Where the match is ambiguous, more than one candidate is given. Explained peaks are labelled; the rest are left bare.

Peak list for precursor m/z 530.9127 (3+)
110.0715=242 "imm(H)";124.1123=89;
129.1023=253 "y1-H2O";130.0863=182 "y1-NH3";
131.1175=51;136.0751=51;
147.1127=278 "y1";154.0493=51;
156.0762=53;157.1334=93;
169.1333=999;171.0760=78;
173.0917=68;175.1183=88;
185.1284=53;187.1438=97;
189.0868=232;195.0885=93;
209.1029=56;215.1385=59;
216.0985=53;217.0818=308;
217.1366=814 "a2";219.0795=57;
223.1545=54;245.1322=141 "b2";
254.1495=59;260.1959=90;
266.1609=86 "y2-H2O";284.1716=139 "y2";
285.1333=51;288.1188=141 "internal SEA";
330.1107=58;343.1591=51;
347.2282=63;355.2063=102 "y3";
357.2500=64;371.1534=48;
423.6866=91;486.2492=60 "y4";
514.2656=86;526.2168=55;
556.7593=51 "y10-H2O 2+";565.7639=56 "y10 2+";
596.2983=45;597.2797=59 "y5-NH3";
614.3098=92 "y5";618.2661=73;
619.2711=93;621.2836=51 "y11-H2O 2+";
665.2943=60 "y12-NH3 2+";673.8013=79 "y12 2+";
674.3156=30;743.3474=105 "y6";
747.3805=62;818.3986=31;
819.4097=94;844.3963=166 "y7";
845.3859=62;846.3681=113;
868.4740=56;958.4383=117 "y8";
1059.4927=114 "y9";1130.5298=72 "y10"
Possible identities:
- IMSEATNTEQMAHK: 99%
Modified residues: none; Molecular formula: C64H107N19O24S2; Monoisotopic mass: 1589.7178 Da; Precursor error: -0.9 ppm; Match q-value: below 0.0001

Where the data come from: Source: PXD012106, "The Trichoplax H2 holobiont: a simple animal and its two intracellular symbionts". organism=Trichoplax sp. H2. Sample conditions: material: whole animals. The digesting enzyme was trypsin. Instrument used: Q Exactive. Fragmentation used: HCD.